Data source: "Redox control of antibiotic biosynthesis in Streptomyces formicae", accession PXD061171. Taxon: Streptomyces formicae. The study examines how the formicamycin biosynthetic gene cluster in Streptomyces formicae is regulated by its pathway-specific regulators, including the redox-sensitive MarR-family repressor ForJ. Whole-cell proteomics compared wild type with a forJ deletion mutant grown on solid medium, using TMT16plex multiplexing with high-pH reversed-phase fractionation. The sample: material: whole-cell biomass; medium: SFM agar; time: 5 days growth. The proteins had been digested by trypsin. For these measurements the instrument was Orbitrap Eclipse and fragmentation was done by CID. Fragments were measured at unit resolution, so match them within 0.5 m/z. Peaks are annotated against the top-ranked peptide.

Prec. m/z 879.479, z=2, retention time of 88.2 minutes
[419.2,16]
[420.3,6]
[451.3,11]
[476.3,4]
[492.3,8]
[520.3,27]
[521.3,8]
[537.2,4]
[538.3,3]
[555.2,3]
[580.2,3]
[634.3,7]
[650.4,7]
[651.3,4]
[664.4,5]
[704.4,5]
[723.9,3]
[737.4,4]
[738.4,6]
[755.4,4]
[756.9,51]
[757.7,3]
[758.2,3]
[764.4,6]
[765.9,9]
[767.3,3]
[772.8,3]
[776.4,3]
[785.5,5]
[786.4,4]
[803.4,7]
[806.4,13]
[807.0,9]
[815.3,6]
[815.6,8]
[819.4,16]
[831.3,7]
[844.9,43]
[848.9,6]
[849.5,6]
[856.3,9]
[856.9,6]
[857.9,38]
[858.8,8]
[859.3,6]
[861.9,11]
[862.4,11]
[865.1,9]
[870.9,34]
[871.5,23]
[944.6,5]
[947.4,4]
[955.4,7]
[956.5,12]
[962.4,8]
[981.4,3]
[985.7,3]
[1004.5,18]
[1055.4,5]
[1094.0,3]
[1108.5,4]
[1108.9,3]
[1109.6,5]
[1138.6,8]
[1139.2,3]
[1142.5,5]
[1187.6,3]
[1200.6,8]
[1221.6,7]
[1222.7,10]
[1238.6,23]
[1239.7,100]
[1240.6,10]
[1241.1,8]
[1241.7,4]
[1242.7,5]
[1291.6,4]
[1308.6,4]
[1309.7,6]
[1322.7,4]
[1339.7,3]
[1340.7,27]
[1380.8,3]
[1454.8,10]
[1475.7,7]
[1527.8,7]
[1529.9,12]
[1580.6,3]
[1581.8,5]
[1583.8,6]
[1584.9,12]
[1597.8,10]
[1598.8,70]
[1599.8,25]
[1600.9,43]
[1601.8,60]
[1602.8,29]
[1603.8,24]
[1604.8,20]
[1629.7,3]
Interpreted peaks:
537.2: y5
650.4: y6 +L
955.4: y9 +SAF
1238.6: y12 +PSV
1339.7: y13 +T
419.2: b1 +[TMTpro]-N
520.3: b2 +T
704.4: b4 +PS
803.4: b5 +V
1108.5: b8 +SAF
1308.6: b10 +LS
1583.8: b13 +AGF
1322.7: y13-NH3
785.5: b5-H2O
1291.6: b10-NH3
492.3: a2
862.4: a6
420.3: b1 isotope
521.3: b2 isotope
Proposed peptide: [TMTpro]-NTPSVSAFLSAGFR (prob. 90%)
Elemental formula: C73[13C]7H125N19[15N]2O23 | Theoretical neutral mass: 1756.9433 Da | Bond coverage: 8 of 13 | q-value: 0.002 | Residues whose order the peaks leave open: P3-S4, S6-F8, A11-F13